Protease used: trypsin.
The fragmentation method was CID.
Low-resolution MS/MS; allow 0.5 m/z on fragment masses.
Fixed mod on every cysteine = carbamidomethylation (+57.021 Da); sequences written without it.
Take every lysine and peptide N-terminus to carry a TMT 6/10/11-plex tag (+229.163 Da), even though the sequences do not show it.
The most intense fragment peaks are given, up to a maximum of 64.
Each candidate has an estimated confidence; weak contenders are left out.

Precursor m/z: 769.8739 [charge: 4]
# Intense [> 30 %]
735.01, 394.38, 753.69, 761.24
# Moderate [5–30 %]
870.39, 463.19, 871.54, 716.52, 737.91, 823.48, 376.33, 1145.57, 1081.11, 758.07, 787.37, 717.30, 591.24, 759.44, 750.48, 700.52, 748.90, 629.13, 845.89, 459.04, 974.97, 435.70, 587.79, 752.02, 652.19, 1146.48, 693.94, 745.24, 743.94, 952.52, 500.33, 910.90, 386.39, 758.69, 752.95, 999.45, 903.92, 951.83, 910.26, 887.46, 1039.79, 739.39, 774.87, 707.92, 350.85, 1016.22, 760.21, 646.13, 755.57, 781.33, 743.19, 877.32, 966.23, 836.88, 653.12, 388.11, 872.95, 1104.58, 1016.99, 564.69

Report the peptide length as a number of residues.
23 amino acid residues.

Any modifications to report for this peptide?
Nope.

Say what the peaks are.
y2 +SK 463.19; y3 +Q 591.24; y5 +PV 787.37; y5^2+ 394.38; y8^2+ +EEE 587.79; y9^2+ +E 652.19; y11^2+ +EE 781.33; y12^2+ +E 845.89; y13^2+ +E 910.26; y14^2+ +E 974.97; b7 870.39; b8 +E 999.45; b9^2+ +E 564.69; b11^2+ +EE 693.94; b14^2+ +EEE 887.46; b15^2+ +E 951.83; b16^2+ +E 1016.22; b17^2+ +E 1081.11; b18^2+ +E 1145.57; y12-H2O^2+ 836.88

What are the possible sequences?
ALSQAAVEEEEEEEEEEEPVQSK (99%)

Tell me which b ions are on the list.
b7, b8, b9, b11, b14, b15, b16, b17 and b18.

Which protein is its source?
RRP12-like protein (Rrp12, Q6P5B0), residues 1048 to 1070.

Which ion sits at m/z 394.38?
Peak at m/z 394.38, assigned y5^2+: the last 5 residues (PVQSK), charge 2+.